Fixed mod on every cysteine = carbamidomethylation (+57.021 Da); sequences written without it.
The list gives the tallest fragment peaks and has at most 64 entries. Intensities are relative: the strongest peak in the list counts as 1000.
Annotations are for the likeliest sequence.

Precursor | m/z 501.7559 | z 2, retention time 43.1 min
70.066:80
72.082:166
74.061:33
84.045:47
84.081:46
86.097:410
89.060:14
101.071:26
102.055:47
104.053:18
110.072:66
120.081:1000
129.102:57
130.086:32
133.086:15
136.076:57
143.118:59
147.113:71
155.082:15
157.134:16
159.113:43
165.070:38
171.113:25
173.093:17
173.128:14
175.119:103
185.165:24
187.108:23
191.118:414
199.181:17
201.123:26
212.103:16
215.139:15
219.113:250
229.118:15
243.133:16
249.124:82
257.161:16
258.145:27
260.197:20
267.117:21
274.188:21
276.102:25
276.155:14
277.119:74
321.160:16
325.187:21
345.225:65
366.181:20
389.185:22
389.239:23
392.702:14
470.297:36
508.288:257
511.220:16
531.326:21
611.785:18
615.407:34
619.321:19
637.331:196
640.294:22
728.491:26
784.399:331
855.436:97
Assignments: 175.119: y1 +R; 274.188: y2 +V; 345.225: y3 +A; 508.288: y4 +Y; 637.331: y5 +E; 784.399: y6 +F; 392.702: y6^2; 855.436: y7 +A; 219.113: b2 +FA; 366.181: b3 +F; 257.161: y2-NH3; 619.321: y5-H2O; 191.118: a2; 143.118: internal AV-CO; 171.113: internal AV; 249.124: internal FE-CO; 277.119: internal FE; 511.220: internal AFEY; 72.082: Imm-V; 84.045: Imm-E-H2O; 102.055: Imm-E; 120.081: Imm-F; 136.076: Imm-Y
Top hit: FAFEYAVR
ID confidence: very high, 99%
Alternatives: -
Formula: C49H67N11O12
Calculated mass: 1001.4971 Da
Error: +0.2 ppm
Explained intensity: 69%
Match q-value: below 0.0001
From protein: Isocitrate dehydrogenase [NAD] (icd3, Q0K2G7)
Organism: Cupriavidus necator
Measured neutral mass: 1001.497 Da
Probably co-isolated: M(ox)QIILLEK, 2+, precursor 502.30. Ions: 147.113: y1; 276.102: b2; 276.155: y2; 389.185: b3; 389.239: y3; 615.407: y5; 728.491: y6

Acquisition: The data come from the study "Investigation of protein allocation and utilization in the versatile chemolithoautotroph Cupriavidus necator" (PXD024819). Sample: Cupriavidus necator H16. Sample details: strain: H16 (DSM 428); genome: GCA_000009285.2; material: whole cells; setting: chemostat steady state; medium: minimal medium, ammonium limitation (fructose carbon source); dilution rate: 0.25 per hour. Protease: trypsin. Measured on Q Exactive HF (HCD).